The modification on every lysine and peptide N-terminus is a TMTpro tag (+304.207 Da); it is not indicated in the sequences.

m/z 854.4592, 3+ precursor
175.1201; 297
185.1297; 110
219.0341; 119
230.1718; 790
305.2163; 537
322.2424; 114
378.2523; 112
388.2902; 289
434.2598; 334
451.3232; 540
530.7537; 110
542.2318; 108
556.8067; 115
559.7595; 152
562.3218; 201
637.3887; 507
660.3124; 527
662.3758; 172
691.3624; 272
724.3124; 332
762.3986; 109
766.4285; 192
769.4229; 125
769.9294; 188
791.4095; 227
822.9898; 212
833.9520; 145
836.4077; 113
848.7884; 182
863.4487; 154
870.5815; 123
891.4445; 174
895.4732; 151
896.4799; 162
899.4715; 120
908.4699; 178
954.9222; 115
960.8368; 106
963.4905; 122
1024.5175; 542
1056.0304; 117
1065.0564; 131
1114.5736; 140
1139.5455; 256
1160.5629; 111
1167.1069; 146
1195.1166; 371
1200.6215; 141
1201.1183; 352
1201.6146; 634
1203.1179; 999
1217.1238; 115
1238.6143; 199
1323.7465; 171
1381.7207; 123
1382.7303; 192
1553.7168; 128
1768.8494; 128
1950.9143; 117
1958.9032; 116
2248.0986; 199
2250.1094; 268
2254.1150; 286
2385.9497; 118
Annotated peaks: 451.3232: y1 +K | 637.3887: y3 +GE | 766.4285: y4 +E | 895.4732: y5 +E | 1024.5175: y6 +E | 1139.5455: y7 +D | 1238.6143: y8 +V | 434.2598: b1 +E | 562.3218: b2 +Q | 691.3624: b3 +E | 762.3986: b4 +A | 891.4445: b5 +E | 1323.7465: b6 +K | 662.3758: b6++ | 769.4229: b8++ +VD | 833.9520: b9++ +E | 1056.0304: b13++ | 863.4487: a5 | 848.7884: precursor-NH3+++ | 305.2163: intact tag | 769.9294: b8++ isotope | 896.4799: y5 isotope
Suggested sequence: EQEAEKVDEEEGEK [99%]
Mods: only the fixed ones
Formula: C90[13C]21H180N20[15N]6O41
Calculated monoisotopic mass: 2560.3326 Da
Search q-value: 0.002
Protein: A-kinase anchor protein 12 (Akap12, Q9WTQ5)
Position in protein: 316-329
Observed mass: 2560.356 Da
Residues whose order the peaks leave open: G12-E13

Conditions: Source species: Mus musculus. Enzyme used for proteolysis: trypsin. Fragmentation: HCD; instrument: Orbitrap Exploris 480.